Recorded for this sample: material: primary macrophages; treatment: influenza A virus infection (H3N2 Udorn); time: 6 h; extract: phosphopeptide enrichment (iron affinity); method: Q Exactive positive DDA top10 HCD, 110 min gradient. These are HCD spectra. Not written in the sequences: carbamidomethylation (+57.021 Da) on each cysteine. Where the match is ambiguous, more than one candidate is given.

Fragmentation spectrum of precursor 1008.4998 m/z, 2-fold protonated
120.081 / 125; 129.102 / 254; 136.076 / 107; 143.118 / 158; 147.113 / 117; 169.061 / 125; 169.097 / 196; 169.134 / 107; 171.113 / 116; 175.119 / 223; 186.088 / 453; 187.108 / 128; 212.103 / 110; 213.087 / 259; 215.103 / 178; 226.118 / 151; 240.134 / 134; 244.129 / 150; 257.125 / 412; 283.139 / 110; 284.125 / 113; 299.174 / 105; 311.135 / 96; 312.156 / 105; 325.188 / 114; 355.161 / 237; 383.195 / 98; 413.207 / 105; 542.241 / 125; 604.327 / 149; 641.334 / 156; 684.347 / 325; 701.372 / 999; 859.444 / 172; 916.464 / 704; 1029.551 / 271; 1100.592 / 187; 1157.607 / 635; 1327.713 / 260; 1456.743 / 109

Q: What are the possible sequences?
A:
1. GQAATMEGIGAIGGTPPAFNR, probability 99%

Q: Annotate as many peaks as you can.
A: 701.372 -> y(6); 916.464 -> y(9); 1157.607 -> y(12); 186.088 -> b(2); 257.125 -> b(3); 684.347 -> y(6)-NH3; 1029.551 -> y(10); 1327.713 -> y(14); 175.119 -> y(1); 169.097 -> PA internal; 1100.592 -> y(11); 859.444 -> y(8); 143.118 -> GI-CO internal; 226.118 -> AAT-H2O internal; 244.129 -> AAT internal; 604.327 -> y(5); 542.241 -> b(6)-H2O; 169.061 -> b(2)-NH3; 120.081 -> imm. F; 171.113 -> GI internal; 1456.743 -> y(15); 299.174 -> GIGA internal; 311.135 -> b(4)-NH3